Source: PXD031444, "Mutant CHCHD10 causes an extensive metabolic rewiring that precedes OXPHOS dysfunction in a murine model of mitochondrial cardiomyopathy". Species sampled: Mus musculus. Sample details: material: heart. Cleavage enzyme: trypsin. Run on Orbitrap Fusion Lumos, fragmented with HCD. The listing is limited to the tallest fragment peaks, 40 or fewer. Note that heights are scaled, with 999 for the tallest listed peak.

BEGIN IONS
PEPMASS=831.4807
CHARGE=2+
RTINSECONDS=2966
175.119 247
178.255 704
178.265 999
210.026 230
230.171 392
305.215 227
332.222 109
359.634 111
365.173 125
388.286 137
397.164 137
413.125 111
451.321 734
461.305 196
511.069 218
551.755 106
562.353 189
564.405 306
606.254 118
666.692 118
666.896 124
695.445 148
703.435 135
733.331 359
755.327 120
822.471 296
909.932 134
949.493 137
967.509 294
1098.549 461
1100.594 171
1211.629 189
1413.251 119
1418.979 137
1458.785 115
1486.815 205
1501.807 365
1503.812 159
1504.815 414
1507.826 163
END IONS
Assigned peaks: 451.321: y1, 564.405: y2, 695.445: y3, 1100.594: y6, 562.353: b2, 967.509: b5, 1098.549: b6, 1211.629: b7, 949.493: b5-H2O, 822.471: parent-H2O^2+, 305.215: intact tag
Matches:
- EK(tmtpro)FEEMIK(tmtpro) (fairly high)
Modified residues: a TMTpro tag on K2 and a TMTpro tag on K8
Chemical formula: C63[13C]14H126N12[15N]4O21S
Precursor error: +6.8 ppm
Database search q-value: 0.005
Organism: Mus musculus
Neutral mass: 1660.947 Da
Order not shown by the fragments: E1-K2, F3-E5